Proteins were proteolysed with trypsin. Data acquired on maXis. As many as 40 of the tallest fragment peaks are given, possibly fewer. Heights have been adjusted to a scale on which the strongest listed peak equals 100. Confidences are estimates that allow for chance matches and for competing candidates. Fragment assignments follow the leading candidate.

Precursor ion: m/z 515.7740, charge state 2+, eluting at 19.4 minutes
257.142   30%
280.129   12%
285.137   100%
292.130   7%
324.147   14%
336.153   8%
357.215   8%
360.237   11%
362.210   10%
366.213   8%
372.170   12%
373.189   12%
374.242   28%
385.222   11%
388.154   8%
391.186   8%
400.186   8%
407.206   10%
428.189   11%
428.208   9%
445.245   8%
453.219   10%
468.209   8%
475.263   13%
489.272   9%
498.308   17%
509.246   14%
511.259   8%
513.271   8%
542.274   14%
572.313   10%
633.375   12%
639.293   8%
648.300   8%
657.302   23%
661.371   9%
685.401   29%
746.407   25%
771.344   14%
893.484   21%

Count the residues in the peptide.
9 residues long.

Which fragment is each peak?
374.242 is y3 +NLK, 489.272 is y4 +D, 746.407 is y7 +SGL, 893.484 is y8 +F, 285.137 is b2 +HF, 372.170 is b3 +S, 542.274 is b5 +GL, 657.302 is b6 +D, 771.344 is b7 +N, 357.215 is y3-NH3, 639.293 is b6-H2O, 257.142 is a2, 292.130 is FSG internal, 400.186 is GLDN internal

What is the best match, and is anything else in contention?
HFSGLDNLK
Estimated confidence: near certain

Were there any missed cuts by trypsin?
None present.

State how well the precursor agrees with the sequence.
Error in ppm: +8.8 (calculated m/z 515.7694).

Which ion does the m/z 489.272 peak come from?
For m/z 489.272, the assignment is y4: the last 4 residues (DNLK), charge 1+.

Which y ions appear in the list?
y3, y4, y7 and y8.